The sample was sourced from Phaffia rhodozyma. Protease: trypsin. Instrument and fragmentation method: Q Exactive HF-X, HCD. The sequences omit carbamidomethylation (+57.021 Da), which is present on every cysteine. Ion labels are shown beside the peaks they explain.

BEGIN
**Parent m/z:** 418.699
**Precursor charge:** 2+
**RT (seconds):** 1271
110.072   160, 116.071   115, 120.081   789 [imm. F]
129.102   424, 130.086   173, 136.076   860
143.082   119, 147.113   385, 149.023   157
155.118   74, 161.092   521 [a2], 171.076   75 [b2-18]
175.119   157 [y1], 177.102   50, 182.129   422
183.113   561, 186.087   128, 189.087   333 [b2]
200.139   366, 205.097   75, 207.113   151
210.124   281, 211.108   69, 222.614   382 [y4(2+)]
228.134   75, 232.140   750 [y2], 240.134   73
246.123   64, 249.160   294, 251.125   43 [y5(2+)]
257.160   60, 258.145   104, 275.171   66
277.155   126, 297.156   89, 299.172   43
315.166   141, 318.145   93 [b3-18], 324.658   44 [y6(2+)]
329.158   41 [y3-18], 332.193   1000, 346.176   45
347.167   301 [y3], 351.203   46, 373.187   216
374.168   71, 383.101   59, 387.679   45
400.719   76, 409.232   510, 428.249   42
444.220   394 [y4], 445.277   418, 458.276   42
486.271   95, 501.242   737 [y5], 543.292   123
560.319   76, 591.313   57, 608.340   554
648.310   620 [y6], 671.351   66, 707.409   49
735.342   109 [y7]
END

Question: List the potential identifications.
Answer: TSFGPN[+0.9840]GR
Estimated confidence: confident
Alternative assignments: none

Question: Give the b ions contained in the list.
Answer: b2.

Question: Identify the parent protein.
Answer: CCT-theta (A0A0F7SXH2), residues 43 to 50.